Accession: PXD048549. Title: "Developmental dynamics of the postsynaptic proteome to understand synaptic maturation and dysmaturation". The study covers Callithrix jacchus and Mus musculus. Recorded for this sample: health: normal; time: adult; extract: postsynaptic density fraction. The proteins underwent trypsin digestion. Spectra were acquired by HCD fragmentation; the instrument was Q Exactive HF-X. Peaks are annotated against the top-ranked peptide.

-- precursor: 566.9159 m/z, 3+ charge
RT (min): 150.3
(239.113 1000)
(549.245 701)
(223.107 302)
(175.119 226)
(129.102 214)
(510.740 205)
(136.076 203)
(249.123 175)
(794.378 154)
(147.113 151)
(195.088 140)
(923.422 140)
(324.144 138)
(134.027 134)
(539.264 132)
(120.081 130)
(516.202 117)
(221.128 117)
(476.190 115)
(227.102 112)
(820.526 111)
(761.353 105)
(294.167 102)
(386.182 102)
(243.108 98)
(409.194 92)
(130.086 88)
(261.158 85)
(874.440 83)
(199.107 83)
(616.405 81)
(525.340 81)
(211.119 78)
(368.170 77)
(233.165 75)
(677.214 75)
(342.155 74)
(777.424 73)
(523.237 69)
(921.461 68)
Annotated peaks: y1 147.113; y6 616.405; y7 777.424; y9 921.461; b4 516.202; b5 677.214; y1-H2O 129.102; y1-NH3 130.086
Best candidate: REDDC[Carboxymethyl]TGSC[Carboxymethyl]SVALVK
Match probability: 0.90
Close rivals: -
Molecular formula: C66H111N19O29S2
Monoisotopic mass: 1697.7237 Da
Intensity explained: 14%
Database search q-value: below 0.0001
Species: Callithrix jacchus
Order not fixed by the main ion series: R1-D4, G7-S8, S10-V14